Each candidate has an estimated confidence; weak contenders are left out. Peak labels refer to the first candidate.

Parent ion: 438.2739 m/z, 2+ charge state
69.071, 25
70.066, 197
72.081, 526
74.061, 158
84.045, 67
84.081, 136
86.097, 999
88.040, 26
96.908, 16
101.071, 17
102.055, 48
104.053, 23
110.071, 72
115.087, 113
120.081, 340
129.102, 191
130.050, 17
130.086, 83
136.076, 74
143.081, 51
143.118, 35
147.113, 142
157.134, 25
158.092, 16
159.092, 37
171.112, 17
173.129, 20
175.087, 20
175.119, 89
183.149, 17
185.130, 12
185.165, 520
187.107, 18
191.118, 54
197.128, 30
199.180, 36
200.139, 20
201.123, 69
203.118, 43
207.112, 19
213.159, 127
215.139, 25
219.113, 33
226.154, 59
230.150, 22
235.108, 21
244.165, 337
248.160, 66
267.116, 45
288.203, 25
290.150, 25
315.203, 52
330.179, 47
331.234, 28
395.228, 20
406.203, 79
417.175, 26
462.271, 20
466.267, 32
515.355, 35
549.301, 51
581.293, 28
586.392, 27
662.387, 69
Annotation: 147.113: y1 | 244.165: y2 | 315.203: y3 | 462.271: y4 | 549.301: y5 | 662.387: y6 | 213.159: b2 | 129.102: y1-H2O | 130.086: y1-NH3 | 226.154: y2-H2O | 185.165: a2 | 173.129: int LS-CO | 191.118: int FA-CO | 201.123: int LS | 207.112: int SF-CO | 219.113: int FA | 235.108: int SF | 70.066: imm(P) | 72.081: imm(V) | 84.081: imm(K-NH3) | 86.097: imm(L/I) | 120.081: imm(F)
Candidate peptides:
* VILSFAPK as its M+1 isotope (confidence 0.90)
Mods: none
Elemental formula: C43H71N9O10
Calculated mass: 873.5324 Da
Share of listed intensity explained: 71%
Observed mass: 874.533 Da (M+1 peak)
Stretches of unproven order: V1-I2
Likely also present: AAFAAILAK [z=2] - 143.081: b2 | 290.150: b3 | 331.234: y3 | 515.355: y5 | 586.392: y6

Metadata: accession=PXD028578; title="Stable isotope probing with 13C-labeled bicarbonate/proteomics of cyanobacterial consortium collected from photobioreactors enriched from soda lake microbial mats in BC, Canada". Experimental condition: organism: cyanobacterial consortium (Candidatus Phormidium alkaliphilum with heterotrophic bacteria); material: cell pellet; treatment: 13C-bicarbonate (2% 13C); setting: stirred photobioreactor, 16:8 h light:dark. Protease used: trypsin. Spectra from Q Exactive, fragmentation method HCD.